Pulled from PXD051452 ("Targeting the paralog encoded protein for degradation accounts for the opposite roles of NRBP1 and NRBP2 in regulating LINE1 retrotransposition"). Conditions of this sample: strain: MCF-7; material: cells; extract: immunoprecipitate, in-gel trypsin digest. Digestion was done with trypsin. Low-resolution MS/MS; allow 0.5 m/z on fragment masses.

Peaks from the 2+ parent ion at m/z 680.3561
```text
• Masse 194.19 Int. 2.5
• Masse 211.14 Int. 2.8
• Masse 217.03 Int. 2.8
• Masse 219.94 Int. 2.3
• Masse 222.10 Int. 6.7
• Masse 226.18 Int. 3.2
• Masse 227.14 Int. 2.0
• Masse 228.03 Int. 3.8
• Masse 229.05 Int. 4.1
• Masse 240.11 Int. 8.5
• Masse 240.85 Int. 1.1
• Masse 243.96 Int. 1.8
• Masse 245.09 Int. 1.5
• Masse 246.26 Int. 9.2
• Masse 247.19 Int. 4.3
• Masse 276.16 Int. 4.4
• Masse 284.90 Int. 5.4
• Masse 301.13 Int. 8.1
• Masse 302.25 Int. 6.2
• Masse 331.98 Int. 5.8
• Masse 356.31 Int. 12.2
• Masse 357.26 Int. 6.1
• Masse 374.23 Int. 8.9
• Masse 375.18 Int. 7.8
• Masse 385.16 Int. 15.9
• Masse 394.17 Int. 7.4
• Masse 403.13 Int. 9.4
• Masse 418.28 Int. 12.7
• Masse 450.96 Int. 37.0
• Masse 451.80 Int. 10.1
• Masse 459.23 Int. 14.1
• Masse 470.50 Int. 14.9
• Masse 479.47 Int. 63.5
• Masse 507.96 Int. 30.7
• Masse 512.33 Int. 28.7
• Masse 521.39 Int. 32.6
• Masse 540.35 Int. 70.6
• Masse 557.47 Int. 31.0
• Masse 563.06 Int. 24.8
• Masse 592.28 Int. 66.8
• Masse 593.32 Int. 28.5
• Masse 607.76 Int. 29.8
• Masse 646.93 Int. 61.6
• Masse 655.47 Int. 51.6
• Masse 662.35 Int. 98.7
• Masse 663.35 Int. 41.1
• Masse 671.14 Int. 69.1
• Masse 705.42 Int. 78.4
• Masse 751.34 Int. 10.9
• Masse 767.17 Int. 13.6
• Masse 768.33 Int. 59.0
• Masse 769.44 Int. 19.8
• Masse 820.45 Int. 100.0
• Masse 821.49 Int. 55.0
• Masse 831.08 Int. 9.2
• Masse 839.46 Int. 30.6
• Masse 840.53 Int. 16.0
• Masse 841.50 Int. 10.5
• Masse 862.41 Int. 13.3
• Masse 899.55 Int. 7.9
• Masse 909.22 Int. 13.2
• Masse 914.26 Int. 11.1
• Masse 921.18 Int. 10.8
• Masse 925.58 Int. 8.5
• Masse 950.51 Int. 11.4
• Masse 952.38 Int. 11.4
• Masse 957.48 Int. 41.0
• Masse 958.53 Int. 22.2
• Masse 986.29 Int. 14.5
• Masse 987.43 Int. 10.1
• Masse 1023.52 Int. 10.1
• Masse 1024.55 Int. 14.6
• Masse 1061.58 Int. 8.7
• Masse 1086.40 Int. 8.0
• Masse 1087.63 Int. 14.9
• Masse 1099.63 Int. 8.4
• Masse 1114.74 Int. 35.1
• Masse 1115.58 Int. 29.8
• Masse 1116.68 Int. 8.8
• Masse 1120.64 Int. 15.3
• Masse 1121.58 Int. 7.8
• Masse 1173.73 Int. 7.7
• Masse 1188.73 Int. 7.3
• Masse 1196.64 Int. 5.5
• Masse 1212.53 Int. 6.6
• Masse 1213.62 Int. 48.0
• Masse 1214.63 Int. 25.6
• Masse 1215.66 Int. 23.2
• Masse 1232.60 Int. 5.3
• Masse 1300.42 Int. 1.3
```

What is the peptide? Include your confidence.
(-17.03)-QKYHDLAFQVK - secure

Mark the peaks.
222.10 b2-H2O+, 229.05 y2-NH3+, 240.11 b2+, 246.26 y2+, 356.31 y3-H2O+, 374.23 y3+, 385.16 b3-H2O+, 403.13 b3+, 479.47 y8++, 512.33 a4+, 521.39 y4+, 540.35 b4+, 592.28 y5+, 593.32 y5+ 13C, 655.47 b5+, 671.14 precursor-H2O++, 705.42 y6+, 751.34 b6-NH3+, 768.33 b6+, 769.44 b6+ 13C, 820.45 y7+, 821.49 y7+ 13C, 839.46 b7+, 840.53 b7+ 13C, 957.48 y8+, 958.53 y8+ 13C, 1114.74 b9+, 1115.58 b9+ 13C, 1120.64 y9+, 1121.58 y9+ 13C, 1196.64 b10-NH3+, 1213.62 b10+, 1214.63 b10+ 13C